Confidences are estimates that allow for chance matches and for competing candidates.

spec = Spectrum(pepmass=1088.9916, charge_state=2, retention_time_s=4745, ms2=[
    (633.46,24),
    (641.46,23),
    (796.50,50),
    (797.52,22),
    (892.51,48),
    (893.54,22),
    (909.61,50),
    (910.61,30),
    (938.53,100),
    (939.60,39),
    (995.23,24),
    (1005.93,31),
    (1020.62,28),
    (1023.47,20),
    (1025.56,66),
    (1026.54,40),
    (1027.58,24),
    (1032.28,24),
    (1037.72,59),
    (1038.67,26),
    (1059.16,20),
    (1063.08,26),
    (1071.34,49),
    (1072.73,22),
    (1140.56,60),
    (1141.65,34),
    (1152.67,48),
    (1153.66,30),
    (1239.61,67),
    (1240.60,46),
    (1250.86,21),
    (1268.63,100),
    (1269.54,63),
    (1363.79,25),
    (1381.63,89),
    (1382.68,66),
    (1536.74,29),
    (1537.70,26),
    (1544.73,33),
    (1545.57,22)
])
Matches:
- EYLNLYLQDSPEAC[Propionamide]DYGL | doubtful
Explained peaks: b5 633.46; y5 641.46; b6 796.50; b6 isotope 797.52; b7-NH3 892.51; b7-NH3 isotope 893.54; b7 909.61; b7 isotope 910.61; y8 938.53; y8 isotope 939.60; b8-NH3 1020.62; y9 1025.56; y9 isotope 1026.54; b8 1037.72; b8 isotope 1038.67; y10 1140.56; y10 isotope 1141.65; b9 1152.67; b9 isotope 1153.66; b10 1239.61; b10 isotope 1240.60; y11 1268.63; y11 isotope 1269.54; y12 1381.63; y12 isotope 1382.68; b13 1536.74; b13 isotope 1537.70; y13 1544.73; y13 isotope 1545.57

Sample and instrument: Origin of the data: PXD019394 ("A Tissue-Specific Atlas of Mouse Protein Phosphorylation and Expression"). Taxonomy: Mus musculus. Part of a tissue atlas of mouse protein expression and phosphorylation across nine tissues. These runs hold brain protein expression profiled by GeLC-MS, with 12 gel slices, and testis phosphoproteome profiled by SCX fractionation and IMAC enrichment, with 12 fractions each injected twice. Sample details: run type: fraction series; material: brain; extract: whole proteome, in-gel tryptic digest; fraction: 10. The proteins had been digested by trypsin. Instrument: LTQ Orbitrap, CID. MS2 resolution: low (0.5 m/z tolerance).